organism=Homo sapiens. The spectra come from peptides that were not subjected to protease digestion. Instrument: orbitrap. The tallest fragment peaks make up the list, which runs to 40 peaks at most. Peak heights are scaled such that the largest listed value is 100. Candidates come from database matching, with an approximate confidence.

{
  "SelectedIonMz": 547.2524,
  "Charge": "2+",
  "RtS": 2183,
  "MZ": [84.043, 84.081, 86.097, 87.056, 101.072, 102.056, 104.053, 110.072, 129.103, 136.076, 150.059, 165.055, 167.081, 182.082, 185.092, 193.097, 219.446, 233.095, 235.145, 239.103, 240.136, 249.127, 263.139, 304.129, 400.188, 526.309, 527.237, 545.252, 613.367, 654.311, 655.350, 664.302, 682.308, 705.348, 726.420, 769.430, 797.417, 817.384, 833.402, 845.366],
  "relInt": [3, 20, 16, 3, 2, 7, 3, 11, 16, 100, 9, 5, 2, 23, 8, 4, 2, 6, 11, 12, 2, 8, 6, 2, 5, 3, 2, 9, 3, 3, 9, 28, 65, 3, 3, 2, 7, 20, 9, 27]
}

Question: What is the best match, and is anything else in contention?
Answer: EMQRHYVM
How sure: firm

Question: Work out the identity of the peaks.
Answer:
  84.043 imm E-18
  101.072 imm Q
  102.056 a1
  104.053 imm M
  110.072 imm H
  136.076 imm Y
  150.059 y1
  233.095 a2
  235.145 int YV-28
  249.127 y2
  263.139 int YV
  527.237 b4-18
  545.252 b4
  654.311 a5
  664.302 b5-18
  682.308 b5
  705.348 y5
  833.402 y6
  845.366 b6

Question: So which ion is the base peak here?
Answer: The m/z 136.076 peak is imm Y, meaning the immonium ion of tyrosine.